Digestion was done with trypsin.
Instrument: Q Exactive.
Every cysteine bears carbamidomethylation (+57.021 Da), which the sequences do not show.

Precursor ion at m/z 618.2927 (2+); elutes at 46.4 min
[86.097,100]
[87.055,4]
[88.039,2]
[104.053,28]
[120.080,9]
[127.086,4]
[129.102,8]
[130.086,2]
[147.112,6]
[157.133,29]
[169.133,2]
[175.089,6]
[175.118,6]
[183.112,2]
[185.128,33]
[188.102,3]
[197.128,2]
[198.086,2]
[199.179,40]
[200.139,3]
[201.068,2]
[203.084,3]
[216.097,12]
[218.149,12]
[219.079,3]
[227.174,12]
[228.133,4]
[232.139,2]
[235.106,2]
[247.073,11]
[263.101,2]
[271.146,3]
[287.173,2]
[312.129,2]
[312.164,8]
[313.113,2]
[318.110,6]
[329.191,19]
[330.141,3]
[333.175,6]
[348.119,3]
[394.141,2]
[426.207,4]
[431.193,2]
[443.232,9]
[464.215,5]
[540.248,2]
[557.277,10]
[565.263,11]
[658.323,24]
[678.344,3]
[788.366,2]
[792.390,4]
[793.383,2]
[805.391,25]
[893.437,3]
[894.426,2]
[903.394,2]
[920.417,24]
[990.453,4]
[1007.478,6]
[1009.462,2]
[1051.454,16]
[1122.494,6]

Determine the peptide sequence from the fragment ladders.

The precursor has m/z 618.2927 and charge 2+, which gives a neutral mass of 1234.571 Da.

y ions, from the C-terminus, starting at water plus a proton (19.018):
y1 175.118: +156.100 = R
y2 232.139: +57.021 = G
y3 329.191: +97.052 = P
y4 443.232: +114.041 = N
y5 557.277: +114.045 = N
y6 658.323: +101.046 = T
y7 805.391: +147.068 = F
y8 920.417: +115.026 = D
y9 1051.454: +131.037 = M
y10 1122.494: +71.040 = A
Whole peptide (MH+) minus the last y ion: 113.08 = L/I

b series, read from the N-terminus, beginning at a proton (1.007):
b2 185.128: +184.121 = possibly A + L/I (order not shown)
b4 431.193: +246.065 = possibly D + M (order not shown)

Peptide: LAMDFTNNPGR | calculated mass: 1234.576 Da. Telling L from I takes more than these masses.

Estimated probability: 0.99
Fragment annotation:
ion	m/z
y1	175.118
y2	232.139
y3	329.191
y4	443.232
y5	557.277
y6	658.323
y7	805.391
y8	920.417
y9	1051.454
y10	1122.494
b2	185.128
b4	431.193
y3-NH3	312.164
y4-NH3	426.207
y5-NH3	540.248
y7-NH3	788.366
y8-NH3	903.394
a2	157.133
int. AM-CO	175.089
int. TN-CO	188.102
int. TN-H2O	198.086
int. AM	203.084
int. TN	216.097
int. MD-CO	219.079
int. DF-CO	235.106
int. MD	247.073
int. DF	263.101
int. TNN-H2O	312.129
int. AMD	318.110
int. TNN	330.141
int. MDF	394.141
immonium L/I	86.097
immonium N	87.055
immonium D	88.039
immonium M	104.053
immonium F	120.080
Probable co-eluting peptide: LLNTNITMDAK, charge 2, m/z 617.33; its peaks: y1 147.112, y2 218.149, b2 227.174, y3 333.175, y4 464.215, y5 565.263, y6 678.344, y7 792.390, y8 893.437, y9 1007.478